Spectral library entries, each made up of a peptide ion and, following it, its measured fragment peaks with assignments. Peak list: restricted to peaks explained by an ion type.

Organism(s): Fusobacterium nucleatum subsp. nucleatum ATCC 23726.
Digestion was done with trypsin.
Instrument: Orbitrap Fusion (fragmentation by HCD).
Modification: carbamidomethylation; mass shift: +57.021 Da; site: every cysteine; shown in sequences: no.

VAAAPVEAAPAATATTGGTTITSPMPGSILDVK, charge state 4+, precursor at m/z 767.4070
169.0972 7 int AP
169.1335 11 int PV-CO
171.1128 28 b2
185.0923 9 int SP
197.1284 22 int PV
201.1056 16 int PM-CO
214.1185 6 int AAA
224.1034 7 int PGS-H2O
229.1008 7 int PM
240.1345 9 int AAP
242.1137 9 int PGS
242.1501 49 b3
246.1814 16 y2
285.1925 12 a4
313.1873 24 b4
326.1714 17 int PVE
341.1826 5 int PAAT
355.1983 14 int PGSI
361.2083 9 y3
397.2084 21 int APVE
412.2209 7 int PAATA
414.7454 18 y8²⁺
468.2458 28 int PVEAA
468.2822 7 int PGSIL
474.2927 13 y4
565.2974 9 int PVEAAP
583.3092 36 int PGSILD
638.3517 19 b7
674.4089 6 y6
709.3884 16 b8
780.4268 21 b9
828.4838 100 y8
948.5163 6 b11
959.5245 9 y9
1056.5765 47 y10
1143.6084 16 y11
1244.6567 23 y12
Assignment confidence: very strong, 99%